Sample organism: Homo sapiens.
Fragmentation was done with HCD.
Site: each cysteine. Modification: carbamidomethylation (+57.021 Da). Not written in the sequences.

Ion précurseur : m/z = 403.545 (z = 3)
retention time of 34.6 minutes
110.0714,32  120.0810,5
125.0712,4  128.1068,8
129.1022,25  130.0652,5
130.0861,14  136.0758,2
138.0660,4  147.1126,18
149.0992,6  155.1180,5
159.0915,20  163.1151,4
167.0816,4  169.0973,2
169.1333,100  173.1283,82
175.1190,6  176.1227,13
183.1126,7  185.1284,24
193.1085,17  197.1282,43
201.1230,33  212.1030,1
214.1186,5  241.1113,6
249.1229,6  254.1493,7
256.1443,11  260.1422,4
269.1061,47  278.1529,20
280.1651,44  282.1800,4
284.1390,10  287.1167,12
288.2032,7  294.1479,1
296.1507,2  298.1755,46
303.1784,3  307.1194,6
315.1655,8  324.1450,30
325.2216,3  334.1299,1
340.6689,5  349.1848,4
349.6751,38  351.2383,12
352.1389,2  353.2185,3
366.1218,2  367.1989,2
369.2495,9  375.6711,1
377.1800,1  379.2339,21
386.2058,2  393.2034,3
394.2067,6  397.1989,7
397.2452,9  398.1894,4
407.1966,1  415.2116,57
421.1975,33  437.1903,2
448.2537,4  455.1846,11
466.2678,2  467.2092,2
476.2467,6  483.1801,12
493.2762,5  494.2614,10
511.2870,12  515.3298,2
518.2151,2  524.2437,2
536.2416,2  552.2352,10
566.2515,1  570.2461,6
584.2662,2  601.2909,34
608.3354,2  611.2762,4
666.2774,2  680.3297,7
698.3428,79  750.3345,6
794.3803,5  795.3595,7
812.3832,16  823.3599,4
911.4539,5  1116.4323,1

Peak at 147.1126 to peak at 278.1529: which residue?
A residue mass of 131.0405, that of methionine (M), matches the observed gap of 131.0403.

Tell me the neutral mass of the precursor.
1207.613 Da = 3 × (m/z − 1.00728).

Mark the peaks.
147.1126 y1, 278.1529 y2, 415.2116 y3, 601.2909 y4, 698.3428 y5, 349.6751 y5 2+, 812.3832 y6, 911.4539 y7, 197.1282 b2, 298.1755 b3, 397.2452 b4, 511.2870 b5, 608.3354 b6, 129.1022 y1-H2O, 130.0861 y1-NH3, 260.1422 y2-H2O, 397.1989 y3-H2O, 398.1894 y3-NH3, 584.2662 y4-NH3, 795.3595 y6-NH3, 280.1651 b3-H2O, 379.2339 b4-H2O, 493.2762 b5-H2O, 494.2614 b5-NH3, 169.1333 a2, 369.2495 a4, 173.1283 int. VT-CO, 183.1126 int. VT-H2O, 201.1230 int. VT, 212.1030 int. NP, 214.1186 int. VN, 241.1113 int. HM-CO, 256.1443 int. PW-CO, 269.1061 int. HM, 284.1390 int. PW, 296.1507 int. WH-CO, 315.1655 int. TVN, 324.1450 int. WH, 421.1975 int. PWH, 455.1846 int. WHM, 552.2352 int. PWHM, 110.0714 Imm-H, 159.0915 Imm-W

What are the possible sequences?
1. PVTVNPWHMK, probability 99%

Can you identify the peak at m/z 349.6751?
m/z 349.6751 represents y5 2+, namely the last 5 residues (PWHMK), charge 2+.

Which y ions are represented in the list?
y1, y2, y3, y4, y5, y6 and y7.